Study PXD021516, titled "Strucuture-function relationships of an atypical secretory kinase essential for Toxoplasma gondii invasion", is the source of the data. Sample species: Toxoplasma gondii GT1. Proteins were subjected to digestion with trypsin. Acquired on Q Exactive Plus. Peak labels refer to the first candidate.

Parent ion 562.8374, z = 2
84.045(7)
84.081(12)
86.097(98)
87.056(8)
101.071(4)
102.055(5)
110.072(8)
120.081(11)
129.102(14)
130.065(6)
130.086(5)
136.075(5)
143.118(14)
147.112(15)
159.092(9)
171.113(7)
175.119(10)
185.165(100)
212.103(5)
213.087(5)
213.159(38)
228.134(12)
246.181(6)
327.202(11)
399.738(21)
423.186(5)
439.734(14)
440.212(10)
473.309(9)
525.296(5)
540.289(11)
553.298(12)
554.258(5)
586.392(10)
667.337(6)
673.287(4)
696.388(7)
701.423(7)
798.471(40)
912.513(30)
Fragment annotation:
147.112  y1
246.181  y2
473.309  y4
586.392  y5
701.423  y6
798.471  y7
399.738  y7^2
912.513  y8
213.159  b2
327.202  b3
129.102  y1-H2O
130.086  y1-NH3
185.165  a2
212.103  int(NP)
213.087  int(PD)
228.134  int(IN)
440.212  int(INPD)
553.298  int(PDINL)
84.081  imm(K-NH3)
86.097  imm(L/I)
87.056  imm(N)
Best hit: VINPDINLVK (prob. 99%)
Mods: none
Monoisotopic mass: 1123.6601 Da
Cleavages seen: 7 of 9
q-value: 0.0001
Species: Toxoplasma gondii
Observed mass: 1123.660 Da